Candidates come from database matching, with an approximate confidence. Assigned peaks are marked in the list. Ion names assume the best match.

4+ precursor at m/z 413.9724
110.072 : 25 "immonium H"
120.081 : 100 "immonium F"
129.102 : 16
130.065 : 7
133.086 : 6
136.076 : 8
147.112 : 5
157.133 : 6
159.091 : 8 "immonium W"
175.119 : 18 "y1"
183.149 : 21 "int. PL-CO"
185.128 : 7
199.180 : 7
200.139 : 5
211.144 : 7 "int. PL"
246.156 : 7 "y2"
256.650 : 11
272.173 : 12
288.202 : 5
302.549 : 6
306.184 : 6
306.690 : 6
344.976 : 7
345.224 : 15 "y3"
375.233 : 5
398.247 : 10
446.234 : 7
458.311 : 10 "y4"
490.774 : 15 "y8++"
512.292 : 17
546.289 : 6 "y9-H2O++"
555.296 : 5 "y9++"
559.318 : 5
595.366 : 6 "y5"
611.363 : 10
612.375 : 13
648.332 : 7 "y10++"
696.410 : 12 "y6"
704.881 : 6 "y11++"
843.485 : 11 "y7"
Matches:
1) FPLWEHFTHLVAR (confidence 99%)
Modifications: none
Monoisotopic mass: 1651.8623 Da
Bonds covered: 11 of 12
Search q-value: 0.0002
Source protein: Cytosol aminopeptidase (GEV33_006945, A0A8J6HBM8)
Position in protein: 452-464
Taxon: Tenebrio molitor
Observed mass: 1651.860 Da

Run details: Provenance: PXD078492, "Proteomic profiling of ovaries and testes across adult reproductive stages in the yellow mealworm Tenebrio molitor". The sample was sourced from Tenebrio molitor. The study profiles the proteomes of adult yellow mealworm gonads to follow reproductive ageing. Ovaries and testes were taken from one eclosion cohort at 1, 20 and 50 days after eclosion: newly emerged adults, peak oviposition and post-peak. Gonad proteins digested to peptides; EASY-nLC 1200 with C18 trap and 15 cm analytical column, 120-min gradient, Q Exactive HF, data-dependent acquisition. Recorded for this sample: material: ovary; time: 1 days post-eclosion. Protease: trypsin. Peptides were fragmented with HCD and the spectra were recorded on Q Exactive HF.